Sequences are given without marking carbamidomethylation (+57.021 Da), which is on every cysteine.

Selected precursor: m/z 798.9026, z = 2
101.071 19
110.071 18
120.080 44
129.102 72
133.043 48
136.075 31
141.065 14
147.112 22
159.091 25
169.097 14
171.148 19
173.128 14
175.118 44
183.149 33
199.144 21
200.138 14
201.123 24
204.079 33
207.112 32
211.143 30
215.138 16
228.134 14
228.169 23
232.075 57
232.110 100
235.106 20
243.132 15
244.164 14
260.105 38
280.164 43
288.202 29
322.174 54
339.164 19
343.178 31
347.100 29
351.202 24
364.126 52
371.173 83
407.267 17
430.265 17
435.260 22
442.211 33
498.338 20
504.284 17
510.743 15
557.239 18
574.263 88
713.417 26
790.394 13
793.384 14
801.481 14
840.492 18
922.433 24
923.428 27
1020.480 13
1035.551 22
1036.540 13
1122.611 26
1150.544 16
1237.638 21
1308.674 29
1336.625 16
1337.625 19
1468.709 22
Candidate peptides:
- KCADSSFTVLAELR | 0.90
PTMs: only the fixed ones | Formula: C68H113N19O23S | Calculated mass: 1595.7977 Da | Bonds covered: 7 of 13 | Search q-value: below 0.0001 | Observed mass: 1595.791 Da | Order not shown by the fragments: S5-F7, T8-E12
Fragment assignments: 120.080 (imm. F); 133.043 (imm. C(cam)); 175.118 (y1); 288.202 (y2); 790.394 (precursor-NH3^2); 801.481 (y7); 1122.611 (y10); 1237.638 (y11); 1308.674 (y12); 1468.709 (y13)

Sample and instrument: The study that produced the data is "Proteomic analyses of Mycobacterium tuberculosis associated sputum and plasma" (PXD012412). The study's record names Mycobacterium tuberculosis and Homo sapiens. Sample conditions: extract: FASP tryptic digest. Digestion enzyme: trypsin. Measured on Q Exactive (HCD).